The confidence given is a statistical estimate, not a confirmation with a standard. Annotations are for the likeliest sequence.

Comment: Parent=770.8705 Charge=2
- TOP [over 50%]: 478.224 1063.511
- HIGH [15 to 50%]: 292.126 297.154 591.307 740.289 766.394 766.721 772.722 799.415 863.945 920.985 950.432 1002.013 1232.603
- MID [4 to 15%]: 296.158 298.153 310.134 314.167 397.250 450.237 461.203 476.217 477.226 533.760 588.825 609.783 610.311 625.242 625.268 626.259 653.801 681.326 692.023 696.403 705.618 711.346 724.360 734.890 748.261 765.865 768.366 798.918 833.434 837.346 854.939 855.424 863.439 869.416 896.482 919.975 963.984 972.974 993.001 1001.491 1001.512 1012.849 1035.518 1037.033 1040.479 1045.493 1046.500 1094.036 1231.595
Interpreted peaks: 310.134 y2 | 478.224 y4 | 591.307 y5 | 625.268 b5 | 740.289 b6 | 837.346 b7 | 950.432 b8 | 1063.511 b9 | 1231.595 b11 | 292.126 y2-H2O | 461.203 y4-NH3 | 1035.518 y9-H2O | 1045.493 b9-H2O | 297.154 int PAQ
Candidate sequences:
1. ETAWHDPIIPAQY | almost certain, 99%
Elemental formula: C72H101N17O21 | Theoretical neutral mass: 1539.7358 Da | Intensity explained: 46% | Bond coverage: 6 of 12 | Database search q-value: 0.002 | Observed mass: 1539.726 Da | Order not shown by the fragments: E1-H5, P10-A11, Q12-Y13

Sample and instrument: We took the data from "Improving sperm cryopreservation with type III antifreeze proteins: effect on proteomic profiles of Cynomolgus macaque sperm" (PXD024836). The sample: organism: Macaca fascicularis; material: sperm. The proteins underwent trypsin digestion. The instrument used was timsTOF Pro.